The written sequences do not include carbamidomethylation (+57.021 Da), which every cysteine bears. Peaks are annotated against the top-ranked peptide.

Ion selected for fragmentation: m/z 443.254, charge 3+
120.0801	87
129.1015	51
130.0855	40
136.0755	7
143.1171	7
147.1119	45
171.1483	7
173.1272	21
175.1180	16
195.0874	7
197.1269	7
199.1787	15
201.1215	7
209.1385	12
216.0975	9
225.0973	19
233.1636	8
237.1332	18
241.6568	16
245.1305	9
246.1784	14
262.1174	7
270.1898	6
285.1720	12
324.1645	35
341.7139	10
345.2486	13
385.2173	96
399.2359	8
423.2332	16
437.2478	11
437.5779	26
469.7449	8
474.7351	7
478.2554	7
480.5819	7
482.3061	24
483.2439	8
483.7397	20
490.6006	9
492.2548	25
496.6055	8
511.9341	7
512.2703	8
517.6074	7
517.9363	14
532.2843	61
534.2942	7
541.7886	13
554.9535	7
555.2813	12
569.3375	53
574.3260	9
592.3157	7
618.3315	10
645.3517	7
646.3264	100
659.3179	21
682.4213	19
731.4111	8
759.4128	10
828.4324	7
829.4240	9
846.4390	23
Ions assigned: 147.1119 (y1 +K), 246.1784 (y2 +V), 345.2486 (y3 +V), 173.1272 (y3(2+)), 482.3061 (y4 +H), 241.6568 (y4(2+)), 569.3375 (y5 +S), 285.1720 (y5(2+)), 682.4213 (y6 +L), 341.7139 (y6(2+)), 270.1898 (b2 +RI), 385.2173 (b3 +D), 532.2843 (b4 +F), 646.3264 (b5 +N), 759.4128 (b6 +L), 846.4390 (b7 +S), 492.2548 (b8(2+) +H), 541.7886 (b9(2+) +V), 129.1015 (y1-18), 130.0855 (y1-17), 828.4324 (b7-18), 483.2439 (b8-18(2+)), 483.7397 (b8-17(2+)), 618.3315 (a5), 731.4111 (a6), 437.2478 (precursor-18(3+)), 437.5779 (precursor-17(3+)), 201.1215 (LS internal), 209.1385 (HV-28 internal), 225.0973 (SH internal), 237.1332 (HV internal), 262.1174 (FN internal), 324.1645 (SHV internal), 423.2332 (SHVV internal), 120.0801 (F immonium)
Plausible peptides:
* RIDFNLSHVVK, confident, 99%
Modifications: none
Theoretical neutral mass: 1326.7408 Da
Explained intensity: 78%
Protein match: Zygote defective protein 9 (zyg-9, G5EEM5)
Protein positions: 1327-1337
Observed mass: 1326.740 Da
Residues the ladder does not order: R1-I2

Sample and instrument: This one is from Caenorhabditis elegans. Recorded for this sample: material: embryos; treatment: heat stress (26 °C); extract: GFP-Trap immunoprecipitation. Enzyme: trypsin. Instrument used: Orbitrap Exploris 480. Fragmentation used: HCD.